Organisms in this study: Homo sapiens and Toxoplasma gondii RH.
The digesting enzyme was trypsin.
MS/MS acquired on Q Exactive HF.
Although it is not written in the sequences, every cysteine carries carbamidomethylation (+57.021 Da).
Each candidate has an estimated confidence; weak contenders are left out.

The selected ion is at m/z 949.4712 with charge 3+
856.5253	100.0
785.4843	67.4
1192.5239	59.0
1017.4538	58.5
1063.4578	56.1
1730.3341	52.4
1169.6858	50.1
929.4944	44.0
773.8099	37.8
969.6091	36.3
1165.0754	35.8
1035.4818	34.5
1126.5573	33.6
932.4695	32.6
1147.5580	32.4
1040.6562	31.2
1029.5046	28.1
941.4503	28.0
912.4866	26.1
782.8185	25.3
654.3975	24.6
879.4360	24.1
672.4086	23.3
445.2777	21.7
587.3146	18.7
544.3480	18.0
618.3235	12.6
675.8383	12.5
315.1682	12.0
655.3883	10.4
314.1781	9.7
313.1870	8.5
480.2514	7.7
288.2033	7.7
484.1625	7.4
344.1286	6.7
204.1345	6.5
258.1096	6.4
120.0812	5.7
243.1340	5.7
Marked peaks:
204.1345 → y2
243.1340 → internal LE
258.1096 → b3-H2O
313.1870 → internal ALQ
315.1682 → y3-NH3
445.2777 → y4
544.3480 → y5
672.4086 → y6
773.8099 → b14-H2O++
782.8185 → b14++
785.4843 → y7
856.5253 → y8
969.6091 → y9
1040.6562 → y10
1063.4578 → b10
1169.6858 → y11
Top candidate: SSTDDTDNKVEEQDLEALALQVLQGK
Chance of being right: 0.90
Next best: none
PTMs: none
Elemental formula: C118H196N32O49
Theoretical neutral mass: 2845.3829 Da
Precursor mass error: +3.1 ppm
Bond coverage: 11 of 25
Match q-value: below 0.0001
Residues the ladder does not order: S1-V10, E11-D14, L23-Q24, G25-K26